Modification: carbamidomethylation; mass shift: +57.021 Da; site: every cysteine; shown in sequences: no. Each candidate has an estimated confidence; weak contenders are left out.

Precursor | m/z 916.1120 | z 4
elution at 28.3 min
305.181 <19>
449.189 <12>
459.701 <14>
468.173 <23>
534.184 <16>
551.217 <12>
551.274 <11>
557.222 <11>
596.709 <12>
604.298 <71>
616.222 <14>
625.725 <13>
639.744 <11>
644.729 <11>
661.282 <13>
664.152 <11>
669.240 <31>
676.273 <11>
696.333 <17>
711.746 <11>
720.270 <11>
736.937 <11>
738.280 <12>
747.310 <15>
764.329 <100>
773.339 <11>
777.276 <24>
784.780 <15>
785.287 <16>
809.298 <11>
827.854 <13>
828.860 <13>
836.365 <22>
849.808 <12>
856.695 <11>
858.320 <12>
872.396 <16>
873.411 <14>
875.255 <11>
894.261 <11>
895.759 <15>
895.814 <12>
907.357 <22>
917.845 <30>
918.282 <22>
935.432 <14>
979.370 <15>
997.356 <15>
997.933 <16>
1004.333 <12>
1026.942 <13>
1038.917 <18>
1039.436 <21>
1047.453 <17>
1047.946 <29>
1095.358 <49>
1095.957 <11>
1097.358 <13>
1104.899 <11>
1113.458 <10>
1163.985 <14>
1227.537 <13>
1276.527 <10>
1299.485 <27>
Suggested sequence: GKDTCEEDCPGSTMGYMAQSTQYEK(carb)CGGGQSAK
ID confidence: 40%
Measured neutral mass: 3660.419 Da
Labelled peaks: y3 305.181 | y9-17^2 459.701 | b8^2 468.173 | b10^2 596.709 | y7 604.298 | b11-18^2 616.222 | y8-17 747.310 | y8 764.329 | b14^2 784.780 | b14^2 13C 785.287 | y15-17^2 827.854 | y15^2 836.365 | y9 935.432 | y19-17^2 1038.917 | y19^2 1047.453 | y19^2 13C 1047.946 | b9 1095.358 | y11 1227.537 | b23^2 1299.485

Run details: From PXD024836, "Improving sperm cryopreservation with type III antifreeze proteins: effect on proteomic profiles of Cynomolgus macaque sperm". Recorded for this sample: organism: Macaca fascicularis; material: sperm. The protein sample was treated with trypsin for digestion. Spectra from timsTOF Pro.